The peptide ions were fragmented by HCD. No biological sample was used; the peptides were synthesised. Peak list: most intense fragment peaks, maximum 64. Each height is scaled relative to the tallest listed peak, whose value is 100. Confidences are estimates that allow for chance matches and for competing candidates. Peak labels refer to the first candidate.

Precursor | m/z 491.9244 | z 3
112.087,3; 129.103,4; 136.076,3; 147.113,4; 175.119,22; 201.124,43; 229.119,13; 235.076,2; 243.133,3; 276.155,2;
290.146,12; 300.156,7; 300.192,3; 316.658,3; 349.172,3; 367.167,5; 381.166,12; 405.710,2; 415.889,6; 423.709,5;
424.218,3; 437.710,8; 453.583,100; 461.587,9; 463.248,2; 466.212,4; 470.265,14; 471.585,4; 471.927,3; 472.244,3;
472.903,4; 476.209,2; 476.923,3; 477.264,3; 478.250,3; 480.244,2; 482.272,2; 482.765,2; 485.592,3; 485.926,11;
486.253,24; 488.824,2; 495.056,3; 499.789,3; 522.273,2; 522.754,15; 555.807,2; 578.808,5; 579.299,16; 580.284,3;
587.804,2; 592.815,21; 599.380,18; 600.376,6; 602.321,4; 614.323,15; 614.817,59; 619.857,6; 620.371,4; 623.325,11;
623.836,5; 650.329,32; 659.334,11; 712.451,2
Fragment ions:
- R-17 immonium, 112.087
- y1, 175.119
- a2, 201.124
- b2, 229.119
- y2, 290.146
- b3, 300.156
- y5^2, 316.658
- y10^3, 415.889
- y11^3, 453.583
- y7-17^2, 466.212
- y4, 476.209
- prec-18^3, 485.926
- prec-17^3, 486.253
- y8-17^2, 522.754
- y9-18^2, 578.808
- y9-17^2, 579.299
- y9^2, 587.804
- b10^2, 592.815
- y10-18^2, 614.323
- y10-17^2, 614.817
- y10^2, 623.325
- b11^2, 650.329
Interpretation: DIAILC[+57.0215]RRGEDR 0.98
Molecular formula: C59H104N22O20S | Precursor error: -0.3 ppm | Precursor neutral mass: 1472.751 Da | Residues whose order the peaks leave open: I4-R7, G9-E10